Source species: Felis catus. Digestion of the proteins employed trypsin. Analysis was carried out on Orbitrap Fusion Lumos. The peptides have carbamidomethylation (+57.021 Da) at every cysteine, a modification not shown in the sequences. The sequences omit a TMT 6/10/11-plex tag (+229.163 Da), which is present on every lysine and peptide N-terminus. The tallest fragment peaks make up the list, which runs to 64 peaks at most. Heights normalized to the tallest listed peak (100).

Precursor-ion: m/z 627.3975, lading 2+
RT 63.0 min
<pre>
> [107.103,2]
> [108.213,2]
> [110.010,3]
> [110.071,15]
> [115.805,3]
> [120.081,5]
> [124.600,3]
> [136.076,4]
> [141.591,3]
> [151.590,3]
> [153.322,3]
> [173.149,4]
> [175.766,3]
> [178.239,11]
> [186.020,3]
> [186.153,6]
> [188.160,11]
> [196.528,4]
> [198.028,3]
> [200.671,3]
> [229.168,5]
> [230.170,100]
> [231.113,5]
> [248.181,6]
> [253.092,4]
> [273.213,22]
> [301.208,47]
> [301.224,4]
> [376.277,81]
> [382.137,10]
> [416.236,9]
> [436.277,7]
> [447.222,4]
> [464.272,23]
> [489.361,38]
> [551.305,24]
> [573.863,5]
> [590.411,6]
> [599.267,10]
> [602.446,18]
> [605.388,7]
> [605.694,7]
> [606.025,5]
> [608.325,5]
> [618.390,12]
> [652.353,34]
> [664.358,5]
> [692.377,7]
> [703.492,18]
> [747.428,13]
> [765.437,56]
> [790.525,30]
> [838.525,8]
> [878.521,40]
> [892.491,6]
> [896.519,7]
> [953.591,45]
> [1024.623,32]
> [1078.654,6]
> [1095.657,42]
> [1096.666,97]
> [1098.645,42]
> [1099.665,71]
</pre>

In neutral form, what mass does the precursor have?
1252.780 Da, the result of (m/z minus 1.00728) times 2.

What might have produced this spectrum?
AYSTLIK
Match confidence: 99%

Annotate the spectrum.
136.076: immonium Y, 230.170: cleaved tag, 273.213: a1, 301.208: b1, 376.277: y1, 436.277: a2, 464.272: b2, 489.361: y2, 551.305: b3, 602.446: y3, 618.390: parent-H2O^2, 652.353: b4, 703.492: y4, 747.428: b5-H2O, 765.437: b5, 790.525: y5, 878.521: b6, 953.591: y6

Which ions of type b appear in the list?
b1, b2, b3, b4, b5 and b6.